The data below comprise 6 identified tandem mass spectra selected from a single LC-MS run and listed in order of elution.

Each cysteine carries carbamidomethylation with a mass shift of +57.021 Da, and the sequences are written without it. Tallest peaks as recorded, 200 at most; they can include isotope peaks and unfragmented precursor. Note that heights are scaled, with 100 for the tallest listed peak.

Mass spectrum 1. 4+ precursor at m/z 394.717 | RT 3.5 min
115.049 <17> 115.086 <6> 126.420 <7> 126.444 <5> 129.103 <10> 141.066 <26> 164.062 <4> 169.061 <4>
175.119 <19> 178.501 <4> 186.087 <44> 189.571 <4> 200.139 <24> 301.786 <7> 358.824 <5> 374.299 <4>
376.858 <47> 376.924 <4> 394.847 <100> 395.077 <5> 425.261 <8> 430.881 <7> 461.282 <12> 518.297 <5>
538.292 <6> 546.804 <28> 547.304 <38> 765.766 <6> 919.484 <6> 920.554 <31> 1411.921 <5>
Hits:
* GGAANIGDAGVKPHRR, 90%
Chemical formula: C65H110N26O20; Monoisotopic mass: 1574.8390 Da; Matched intensity: 39%; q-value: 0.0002; Observed mass: 1574.839 Da
Peak annotations:
| m/z | ion |
|---|---|
| 186.09 | b3 |
| 547.30 | y10++ iso1 |
| 920.55 | y8 |
| 546.80 | y10++ |
| 175.12 | y1 |
| 115.05 | b2 |
| 425.26 | y7++ |
| 538.29 | y10-NH3++ |
| 518.30 | y9++ |

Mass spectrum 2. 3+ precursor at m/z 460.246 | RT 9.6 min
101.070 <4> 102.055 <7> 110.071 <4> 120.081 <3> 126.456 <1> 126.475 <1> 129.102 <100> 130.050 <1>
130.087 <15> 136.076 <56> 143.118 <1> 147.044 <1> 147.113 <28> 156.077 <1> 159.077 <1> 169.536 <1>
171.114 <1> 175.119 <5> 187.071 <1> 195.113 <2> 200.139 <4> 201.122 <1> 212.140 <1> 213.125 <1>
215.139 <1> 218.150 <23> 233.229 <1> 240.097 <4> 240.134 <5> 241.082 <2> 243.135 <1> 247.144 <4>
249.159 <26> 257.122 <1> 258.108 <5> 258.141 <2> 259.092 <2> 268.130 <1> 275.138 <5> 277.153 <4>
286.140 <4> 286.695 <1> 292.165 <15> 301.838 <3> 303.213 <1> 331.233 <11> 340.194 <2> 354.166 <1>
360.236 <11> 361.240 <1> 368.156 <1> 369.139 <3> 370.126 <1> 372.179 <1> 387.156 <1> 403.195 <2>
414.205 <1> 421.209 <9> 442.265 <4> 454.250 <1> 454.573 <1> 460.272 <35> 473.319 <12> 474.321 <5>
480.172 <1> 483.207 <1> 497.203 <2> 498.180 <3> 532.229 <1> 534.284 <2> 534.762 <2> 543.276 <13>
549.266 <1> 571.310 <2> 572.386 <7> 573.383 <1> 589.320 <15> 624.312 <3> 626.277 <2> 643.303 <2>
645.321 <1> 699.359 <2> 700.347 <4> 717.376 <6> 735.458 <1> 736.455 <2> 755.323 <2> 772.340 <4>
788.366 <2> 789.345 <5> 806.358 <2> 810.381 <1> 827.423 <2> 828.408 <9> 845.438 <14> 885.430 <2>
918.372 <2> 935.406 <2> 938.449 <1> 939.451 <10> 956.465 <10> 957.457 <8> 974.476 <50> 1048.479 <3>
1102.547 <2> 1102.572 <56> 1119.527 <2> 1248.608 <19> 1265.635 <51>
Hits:
* LYKEQQEELAK, 99%
Chemical formula: C61H99N15O21; Monoisotopic mass: 1377.7140 Da; Matched intensity: 75%; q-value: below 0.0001; Observed mass: 1377.716 Da
Peak annotations:
| m/z | ion |
|---|---|
| 129.10 | y1-H2O |
| 136.08 | imm. Y |
| 1102.57 | y9 |
| 1265.64 | y10 |
| 974.48 | y8 |
| 147.11 | y1 |
| 249.16 | a2 |
| 218.15 | y2 |
| 1248.61 | y10-NH3 |
| 292.17 | internal YK |
| 589.32 | y5 |
| 130.09 | y1-NH3 |
| 845.44 | y7 |
| 543.28 | y9-NH3++ |
| 331.23 | y3 |
| 956.47 | y8-H2O |
| 828.41 | y7-NH3 |
| 421.21 | internal YKE |
| 102.06 | imm. E |
| 717.38 | y6 |
| 258.11 | internal EQ |
| 200.14 | y2-H2O |
| 240.10 | internal EQ-H2O |
| 101.07 | imm. Q |
| 700.35 | y6-NH3 |
| 442.27 | y4-H2O |
| 277.15 | b2 |
| 1048.48 | b8 |
| 624.31 | y10-H2O++ |
| 571.31 | y5-H2O |
| 403.20 | internal YKE-H2O |
| 699.36 | y6-H2O |
| 827.42 | y7-H2O |
| 241.08 | internal EE-H2O |
| 534.28 | b4 |
| 259.09 | internal EE |
| 243.14 | internal EL |
| 645.32 | b5-NH3 |
| 549.27 | internal YKEQ |
| 215.14 | internal EL-CO |
| 354.17 | internal EEL-H2O |
| 201.12 | y2-NH3 |
| 372.18 | internal EEL |
| 257.12 | internal QQ |
| 454.57 | parent-NH3+++ |

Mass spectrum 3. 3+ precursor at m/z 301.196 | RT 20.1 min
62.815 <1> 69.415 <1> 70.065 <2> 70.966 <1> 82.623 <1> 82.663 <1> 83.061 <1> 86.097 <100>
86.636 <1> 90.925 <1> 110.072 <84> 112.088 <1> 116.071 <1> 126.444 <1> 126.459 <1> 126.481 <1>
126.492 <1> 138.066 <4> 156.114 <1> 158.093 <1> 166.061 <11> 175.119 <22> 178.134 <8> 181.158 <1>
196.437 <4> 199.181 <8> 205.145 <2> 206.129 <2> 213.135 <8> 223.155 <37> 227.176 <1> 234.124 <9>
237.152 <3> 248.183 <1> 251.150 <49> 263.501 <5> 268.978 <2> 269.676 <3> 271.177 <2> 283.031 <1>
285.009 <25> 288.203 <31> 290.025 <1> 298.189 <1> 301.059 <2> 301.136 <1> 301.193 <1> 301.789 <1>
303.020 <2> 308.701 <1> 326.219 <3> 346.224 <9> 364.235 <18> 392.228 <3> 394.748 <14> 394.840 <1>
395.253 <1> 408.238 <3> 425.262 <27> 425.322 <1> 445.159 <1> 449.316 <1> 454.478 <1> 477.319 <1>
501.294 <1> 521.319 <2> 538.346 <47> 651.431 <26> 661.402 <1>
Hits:
* LHLLHIR, 99%
Chemical formula: C42H72N14O8; Monoisotopic mass: 900.5658 Da; Matched intensity: 83%; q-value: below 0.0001; Observed mass: 900.566 Da
Peak annotations:
| m/z | ion |
|---|---|
| 86.10 | imm. L/I |
| 110.07 | imm. H |
| 251.15 | b2 |
| 538.35 | y4 |
| 223.16 | a2 |
| 288.20 | y2 |
| 425.26 | y3 |
| 651.43 | y5 |
| 175.12 | y1 |
| 364.24 | b3 |
| 394.75 | y6++ |
| 346.22 | b3-H2O |
| 213.14 | y3++ |
| 199.18 | internal LL-CO |
| 263.50 | y6+++ |
| 408.24 | y3-NH3 |
| 326.22 | y5++ |
| 269.68 | y4++ |
| 271.18 | y2-NH3 |
| 521.32 | y4-NH3 |
| 227.18 | internal LL |
| 501.29 | internal HLLH |
| 477.32 | b4 |
| 301.19 | parent+++ |
| 112.09 | imm. R-NH3 |
| 395.25 | y6++ iso1 |
| 158.09 | y1-NH3 |

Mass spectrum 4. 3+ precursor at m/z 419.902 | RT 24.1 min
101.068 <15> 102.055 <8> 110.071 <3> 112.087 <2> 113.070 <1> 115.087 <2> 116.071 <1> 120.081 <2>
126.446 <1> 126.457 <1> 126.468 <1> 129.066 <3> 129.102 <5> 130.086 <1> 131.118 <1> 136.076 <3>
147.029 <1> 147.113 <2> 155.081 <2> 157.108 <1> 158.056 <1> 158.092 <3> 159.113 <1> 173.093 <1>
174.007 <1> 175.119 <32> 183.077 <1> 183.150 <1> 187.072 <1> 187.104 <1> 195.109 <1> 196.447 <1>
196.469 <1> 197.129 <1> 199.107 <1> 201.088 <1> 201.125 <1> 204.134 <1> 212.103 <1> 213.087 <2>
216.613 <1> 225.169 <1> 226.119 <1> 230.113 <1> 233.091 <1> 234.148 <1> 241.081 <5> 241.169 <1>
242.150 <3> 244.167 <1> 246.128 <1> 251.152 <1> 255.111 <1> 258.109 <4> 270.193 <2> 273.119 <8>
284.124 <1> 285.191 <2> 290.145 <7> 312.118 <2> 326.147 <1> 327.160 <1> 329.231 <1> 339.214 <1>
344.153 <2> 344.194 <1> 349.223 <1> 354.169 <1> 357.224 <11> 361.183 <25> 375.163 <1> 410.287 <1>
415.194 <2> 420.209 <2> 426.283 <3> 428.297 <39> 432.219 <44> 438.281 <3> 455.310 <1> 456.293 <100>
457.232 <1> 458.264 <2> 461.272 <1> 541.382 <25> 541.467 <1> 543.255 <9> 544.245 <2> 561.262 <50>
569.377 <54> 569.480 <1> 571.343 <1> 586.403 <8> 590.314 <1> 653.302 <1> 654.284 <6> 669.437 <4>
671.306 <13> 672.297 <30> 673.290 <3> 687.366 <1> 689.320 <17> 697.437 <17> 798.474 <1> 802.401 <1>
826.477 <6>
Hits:
* RLSVLQEAADR, 99%
Chemical formula: C52H92N18O18; Monoisotopic mass: 1256.6837 Da; Matched intensity: 82%; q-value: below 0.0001; Observed mass: 1256.684 Da
Peak annotations:
| m/z | ion |
|---|---|
| 456.29 | b4 |
| 569.38 | b5 |
| 561.26 | y5 |
| 432.22 | y4 |
| 428.30 | a4 |
| 175.12 | y1 |
| 672.30 | y6-NH3 |
| 541.38 | a5 |
| 361.18 | y3 |
| 697.44 | b6 |
| 689.32 | y6 |
| 671.31 | y6-H2O |
| 357.22 | b3 |
| 543.26 | y5-H2O |
| 273.12 | y2-NH3 |
| 102.06 | imm. E |
| 290.15 | y2 |
| 826.48 | b7 |
| 258.11 | internal QE |
| 669.44 | a6 |
| 242.15 | internal LQ |
| 438.28 | b4-H2O |
| 158.09 | y1-NH3 |
| 344.15 | y3-NH3 |
| 270.19 | b2 |
| 285.19 | b5++ |
| 112.09 | imm. R-NH3 |
| 415.19 | y4-NH3 |
| 339.21 | b3-H2O |
| 216.61 | y4++ |
| 329.23 | a3 |
| 157.11 | y1-H2O |
| 183.08 | internal EA-H2O |
| 230.11 | internal QE-CO |
| 802.40 | y7 |
| 201.09 | internal EA |
| 349.22 | b6++ |
| 187.07 | internal AD |
| 173.09 | internal EA-CO |
Further peaks fit a co-eluting peptide: KSLEIPEGTVGK/3 at m/z 419.91, with y1 147.11, y2 204.13, y5 461.27, b5 571.34, y6 590.31, y7 687.37

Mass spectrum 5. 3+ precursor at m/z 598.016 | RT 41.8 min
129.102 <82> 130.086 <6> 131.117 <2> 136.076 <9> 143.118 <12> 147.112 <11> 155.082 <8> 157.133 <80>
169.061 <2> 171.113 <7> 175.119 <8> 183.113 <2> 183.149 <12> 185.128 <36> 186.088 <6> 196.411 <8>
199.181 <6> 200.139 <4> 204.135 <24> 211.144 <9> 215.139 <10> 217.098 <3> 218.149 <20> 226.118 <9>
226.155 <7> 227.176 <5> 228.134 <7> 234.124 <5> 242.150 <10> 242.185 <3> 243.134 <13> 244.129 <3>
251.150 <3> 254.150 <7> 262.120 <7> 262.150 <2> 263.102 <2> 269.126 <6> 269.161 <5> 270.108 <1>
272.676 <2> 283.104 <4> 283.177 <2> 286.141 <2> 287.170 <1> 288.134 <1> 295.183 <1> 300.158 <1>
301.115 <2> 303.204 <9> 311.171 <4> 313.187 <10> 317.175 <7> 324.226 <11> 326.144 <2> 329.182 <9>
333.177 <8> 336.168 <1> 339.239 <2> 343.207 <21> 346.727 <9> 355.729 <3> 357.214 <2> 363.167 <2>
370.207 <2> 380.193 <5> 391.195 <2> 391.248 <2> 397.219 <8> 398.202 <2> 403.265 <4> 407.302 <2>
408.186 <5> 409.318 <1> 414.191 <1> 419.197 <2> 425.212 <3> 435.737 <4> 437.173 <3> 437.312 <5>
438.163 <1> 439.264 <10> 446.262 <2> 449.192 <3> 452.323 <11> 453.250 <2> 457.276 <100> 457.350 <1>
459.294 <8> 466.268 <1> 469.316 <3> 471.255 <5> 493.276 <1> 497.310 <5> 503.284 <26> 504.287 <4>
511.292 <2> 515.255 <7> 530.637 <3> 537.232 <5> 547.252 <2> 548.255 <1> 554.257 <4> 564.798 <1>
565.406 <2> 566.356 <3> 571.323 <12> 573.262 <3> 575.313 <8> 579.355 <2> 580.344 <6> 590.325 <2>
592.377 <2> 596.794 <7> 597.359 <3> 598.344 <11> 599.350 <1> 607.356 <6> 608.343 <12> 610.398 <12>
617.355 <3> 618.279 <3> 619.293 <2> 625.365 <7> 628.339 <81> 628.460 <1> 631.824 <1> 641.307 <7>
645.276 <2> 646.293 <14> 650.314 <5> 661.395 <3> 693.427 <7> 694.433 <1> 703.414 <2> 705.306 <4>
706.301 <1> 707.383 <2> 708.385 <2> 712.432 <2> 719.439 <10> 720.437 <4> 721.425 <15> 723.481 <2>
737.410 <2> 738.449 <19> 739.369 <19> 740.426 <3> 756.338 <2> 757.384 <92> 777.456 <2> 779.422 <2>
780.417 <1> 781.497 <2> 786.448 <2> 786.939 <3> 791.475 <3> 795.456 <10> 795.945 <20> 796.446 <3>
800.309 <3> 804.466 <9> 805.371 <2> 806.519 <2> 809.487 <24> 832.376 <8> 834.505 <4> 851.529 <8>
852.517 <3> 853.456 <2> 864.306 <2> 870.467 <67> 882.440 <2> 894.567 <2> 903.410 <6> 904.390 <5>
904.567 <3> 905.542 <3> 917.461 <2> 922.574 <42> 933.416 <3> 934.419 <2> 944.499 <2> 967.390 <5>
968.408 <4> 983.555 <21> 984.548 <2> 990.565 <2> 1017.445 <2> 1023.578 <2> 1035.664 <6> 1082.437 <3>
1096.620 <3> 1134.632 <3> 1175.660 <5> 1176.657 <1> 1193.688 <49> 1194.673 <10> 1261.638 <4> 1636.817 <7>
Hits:
* ALQGTKPILLEGNPGVGK, 99%
Chemical formula: C80H138N22O24; Monoisotopic mass: 1791.0254 Da; Matched intensity: 61%; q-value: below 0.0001; Observed mass: 1791.026 Da
Peak annotations:
| m/z | ion |
|---|---|
| 457.28 | y5 |
| 757.38 | y8 |
| 129.10 | y1-H2O |
| 628.34 | y7 |
| 157.13 | a2 |
| 870.47 | y9 |
| 1193.69 | y12 |
| 922.57 | b9 |
| 185.13 | b2 |
| 809.49 | b8 |
| 204.14 | y2 |
| 983.56 | y10 |
| 795.95 | y16-NH3++ |
| 739.37 | y8-H2O |
| 243.13 | internal LE |
| 183.15 | internal PI-CO |
| 571.32 | y6 |
| 452.32 | internal KPIL |
| 147.11 | y1 |
| 324.23 | internal PIL |
| 795.46 | y16-H2O++ |
| 242.15 | internal LQ |
| 215.14 | internal LE-CO |
| 313.19 | b3 |
| 303.20 | y3 |
| 804.47 | y16++ |
| 211.14 | internal PI |
| 155.08 | internal PG |
| 254.15 | internal PGV |
| 226.16 | internal KP |
| 130.09 | y1-NH3 |
| 199.18 | internal IL-CO |
| 269.13 | internal GNP |
| 186.09 | internal QG |
| 1035.66 | b10 |
| 227.18 | internal IL |
| 269.16 | internal GTK-H2O |
| 471.26 | b5 |
| 437.31 | internal PILL |
| 311.17 | internal PGVG |
| 283.10 | internal EGN-H2O |
| 435.74 | y9++ |
| 740.43 | y15++ |
| 905.54 | b9-NH3 |
| 661.40 | y13++ |
| 904.57 | b9-H2O |
| 566.36 | internal PILLE |
| 796.45 | y16-NH3++ iso1 |
| 791.48 | b8-H2O |
| 370.21 | b4 |
| 781.50 | a8 |
| 339.24 | internal KPI |
| 326.14 | internal GNPG |
| 703.41 | y14-NH3++ |
| 786.45 | b16-NH3++ |
| 453.25 | b5-H2O |
| 301.12 | internal EGN |
| 287.17 | internal GTK |

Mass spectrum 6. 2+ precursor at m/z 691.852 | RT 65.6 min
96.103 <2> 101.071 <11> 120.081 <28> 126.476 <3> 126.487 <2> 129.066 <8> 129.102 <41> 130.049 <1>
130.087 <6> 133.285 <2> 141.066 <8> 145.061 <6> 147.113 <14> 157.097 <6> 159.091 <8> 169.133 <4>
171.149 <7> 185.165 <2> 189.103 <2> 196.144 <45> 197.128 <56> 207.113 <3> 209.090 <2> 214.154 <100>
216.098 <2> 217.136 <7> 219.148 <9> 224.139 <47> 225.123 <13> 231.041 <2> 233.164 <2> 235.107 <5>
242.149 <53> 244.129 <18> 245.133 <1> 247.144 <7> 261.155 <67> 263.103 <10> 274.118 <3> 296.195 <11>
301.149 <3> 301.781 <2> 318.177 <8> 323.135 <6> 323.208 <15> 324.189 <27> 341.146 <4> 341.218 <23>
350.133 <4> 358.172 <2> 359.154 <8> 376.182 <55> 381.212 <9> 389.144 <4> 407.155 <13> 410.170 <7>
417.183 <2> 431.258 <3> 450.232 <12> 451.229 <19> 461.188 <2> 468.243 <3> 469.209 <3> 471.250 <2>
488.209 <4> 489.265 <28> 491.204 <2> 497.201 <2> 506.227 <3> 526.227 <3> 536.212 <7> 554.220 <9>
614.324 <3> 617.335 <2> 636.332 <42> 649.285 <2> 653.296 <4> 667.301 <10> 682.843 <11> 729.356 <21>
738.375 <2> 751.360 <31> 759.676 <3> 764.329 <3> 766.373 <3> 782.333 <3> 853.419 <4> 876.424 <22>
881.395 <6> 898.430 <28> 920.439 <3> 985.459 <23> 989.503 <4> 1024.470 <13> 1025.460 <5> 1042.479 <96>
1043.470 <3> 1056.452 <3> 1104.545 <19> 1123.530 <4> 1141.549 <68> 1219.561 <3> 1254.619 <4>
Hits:
* QLVGSFDFIDNK, 99%
Chemical formula: C63H95N15O20; Monoisotopic mass: 1381.6878 Da; Matched intensity: 75%; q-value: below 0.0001; Observed mass: 1381.689 Da
Peak annotations:
| m/z | ion |
|---|---|
| 214.15 | a2 |
| 1042.48 | y9 |
| 1141.55 | y10 |
| 261.16 | y2 |
| 376.18 | y3 |
| 242.15 | b2 |
| 224.14 | b2-H2O |
| 636.33 | y5 |
| 129.10 | y1-H2O |
| 751.36 | y6 |
| 120.08 | imm. F |
| 489.27 | y4 |
| 898.43 | y7 |
| 324.19 | b3-NH3 |
| 985.46 | y8 |
| 341.22 | b3 |
| 876.42 | b8-H2O |
| 729.36 | b7-H2O |
| 1104.55 | b10-H2O |
| 244.13 | y2-NH3 |
| 323.21 | b3-H2O |
| 147.11 | y1 |
| 407.16 | internal GSFD |
| 1024.47 | y9-H2O |
| 225.12 | b2-NH3 |
| 682.84 | parent-H2O++ |
| 101.07 | a1 |
| 263.10 | internal FD |
| 381.21 | b4-NH3 |
| 359.15 | y3-NH3 |
| 410.17 | internal FDF |
| 145.06 | internal GS |
| 130.09 | y1-NH3 |
| 881.40 | y7-NH3 |
| 157.10 | internal VG |
| 1025.46 | y9-NH3 |
| 235.11 | internal SF |
| 350.13 | internal SFD |
| 1123.53 | y10-H2O |
| 989.50 | b9-H2O |
| 1219.56 | b11-NH3 |
| 207.11 | internal SF-CO |
| 614.32 | b6-H2O |
| 468.24 | b5-NH3 |
| 358.17 | y3-H2O |
| 497.20 | internal SFDF |
| 471.25 | y4-H2O |
| 245.13 | y2-NH3 iso1 |

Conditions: Sample: Sordaria macrospora. The sample: strain: R19027 (wild type); genotype: wild type; genome: PRJNA391581; material: mycelium; time: 7 days; medium: BMM liquid medium; method: trypsin digestion, pH 8. For digestion, trypsin was used.